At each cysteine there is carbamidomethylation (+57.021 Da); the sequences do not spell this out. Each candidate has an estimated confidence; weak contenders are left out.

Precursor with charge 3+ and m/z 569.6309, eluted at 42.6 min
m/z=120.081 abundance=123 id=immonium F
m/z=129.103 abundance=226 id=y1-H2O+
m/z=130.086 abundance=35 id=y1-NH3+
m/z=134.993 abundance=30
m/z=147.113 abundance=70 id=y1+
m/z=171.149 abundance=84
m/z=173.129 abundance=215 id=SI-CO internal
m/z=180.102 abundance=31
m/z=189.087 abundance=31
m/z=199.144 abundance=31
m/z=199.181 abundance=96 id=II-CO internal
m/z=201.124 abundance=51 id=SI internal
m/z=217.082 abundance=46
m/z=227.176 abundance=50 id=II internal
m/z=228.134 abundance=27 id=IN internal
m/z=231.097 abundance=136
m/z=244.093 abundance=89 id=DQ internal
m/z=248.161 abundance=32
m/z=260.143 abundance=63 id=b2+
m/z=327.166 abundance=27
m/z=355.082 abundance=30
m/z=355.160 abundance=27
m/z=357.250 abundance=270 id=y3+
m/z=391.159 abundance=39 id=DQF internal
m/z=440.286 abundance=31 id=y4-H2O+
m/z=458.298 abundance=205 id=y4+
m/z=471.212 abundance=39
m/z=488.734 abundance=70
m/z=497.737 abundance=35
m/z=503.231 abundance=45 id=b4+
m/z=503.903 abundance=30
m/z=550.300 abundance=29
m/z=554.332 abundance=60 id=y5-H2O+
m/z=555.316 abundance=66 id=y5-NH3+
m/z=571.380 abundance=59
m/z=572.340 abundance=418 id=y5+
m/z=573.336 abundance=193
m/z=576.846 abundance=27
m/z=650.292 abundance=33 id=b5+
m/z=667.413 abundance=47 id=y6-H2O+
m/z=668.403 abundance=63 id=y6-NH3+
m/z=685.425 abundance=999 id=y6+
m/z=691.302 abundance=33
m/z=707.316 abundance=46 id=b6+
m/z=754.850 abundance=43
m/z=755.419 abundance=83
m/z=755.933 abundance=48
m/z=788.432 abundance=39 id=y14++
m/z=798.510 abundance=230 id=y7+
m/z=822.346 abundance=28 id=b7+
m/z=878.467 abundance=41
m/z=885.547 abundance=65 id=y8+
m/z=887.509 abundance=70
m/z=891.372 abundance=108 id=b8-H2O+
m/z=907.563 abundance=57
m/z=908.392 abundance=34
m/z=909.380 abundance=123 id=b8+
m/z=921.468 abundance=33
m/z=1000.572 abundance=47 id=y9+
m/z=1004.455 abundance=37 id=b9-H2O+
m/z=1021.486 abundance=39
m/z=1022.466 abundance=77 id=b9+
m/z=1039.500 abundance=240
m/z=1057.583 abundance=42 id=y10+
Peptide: MKDQFGN[Deamidated]SIINTPLK (confidence 0.99)
Mods: deamidation on N7
Calculated monoisotopic mass: 1705.8709 Da
Intensity explained: 71%
Organism: Homo sapiens
Measured neutral mass: 1705.871 Da
Order taken from the database: D3-Q4, P13-L14

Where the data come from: Biological source: Homo sapiens. Digestion protease: trypsin. The data were collected using HCD fragmentation.